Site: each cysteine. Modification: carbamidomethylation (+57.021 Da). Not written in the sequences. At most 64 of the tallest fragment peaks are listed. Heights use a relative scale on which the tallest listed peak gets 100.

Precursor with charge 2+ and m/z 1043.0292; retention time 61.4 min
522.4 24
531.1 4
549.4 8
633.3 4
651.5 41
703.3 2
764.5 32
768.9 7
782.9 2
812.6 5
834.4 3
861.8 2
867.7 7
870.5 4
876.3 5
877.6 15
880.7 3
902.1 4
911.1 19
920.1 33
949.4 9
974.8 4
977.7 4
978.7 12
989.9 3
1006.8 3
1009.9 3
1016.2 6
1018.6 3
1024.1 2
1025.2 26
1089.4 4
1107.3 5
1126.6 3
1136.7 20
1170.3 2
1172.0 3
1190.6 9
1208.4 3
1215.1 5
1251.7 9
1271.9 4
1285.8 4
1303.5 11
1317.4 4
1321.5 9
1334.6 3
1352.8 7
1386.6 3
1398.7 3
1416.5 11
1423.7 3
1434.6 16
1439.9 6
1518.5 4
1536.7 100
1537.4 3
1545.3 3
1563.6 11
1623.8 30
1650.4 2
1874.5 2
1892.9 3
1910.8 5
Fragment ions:
* 522.4 = y4
* 549.4 = b5
* 633.3 = y5-H2O
* 651.5 = y5
* 764.5 = y6
* 768.9 = y14(2+)
* 812.6 = y15(2+)
* 834.4 = b8
* 877.6 = y7
* 911.1 = y17-H2O(2+)
* 920.1 = y17(2+)
* 949.4 = b9
* 978.7 = y8
* 1018.6 = b10-H2O
* 1136.7 = y10
* 1190.6 = b12-H2O
* 1251.7 = y11
* 1303.5 = b13-H2O
* 1321.5 = b13
* 1352.8 = y12
* 1434.6 = b14
* 1439.9 = y13
* 1536.7 = y14
* 1563.6 = b15
* 1623.8 = y15
* 1892.9 = b18-H2O
* 1910.8 = b18
Peptide candidates:
1. VFSQSPSTDSATLIESFLR: near certain
PTMs: none | Chemical formula: C92H145N23O32 | Precursor error: +0.6 ppm | Bond coverage: 13 of 18 | Order not fixed by the main ion series: V1-F2, S3-Q4, S10-A11, S16-L18

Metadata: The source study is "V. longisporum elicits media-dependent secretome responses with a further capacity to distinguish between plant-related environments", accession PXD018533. Sample species: Verticillium longisporum. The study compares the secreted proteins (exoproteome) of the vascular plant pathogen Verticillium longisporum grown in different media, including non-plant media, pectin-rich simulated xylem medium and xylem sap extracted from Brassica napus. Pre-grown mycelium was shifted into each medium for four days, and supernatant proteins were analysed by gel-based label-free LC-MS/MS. Recorded for this sample: strain: Vl43; material: culture supernatant (exoproteome); medium: simulated xylem medium; time: 4 days in test medium after 4 days pre-culture. Protein cleavage by trypsin. Mass spectrometer LTQ Orbitrap Velos, fragmentation CID. Expect fragment mass errors of up to 0.5 m/z.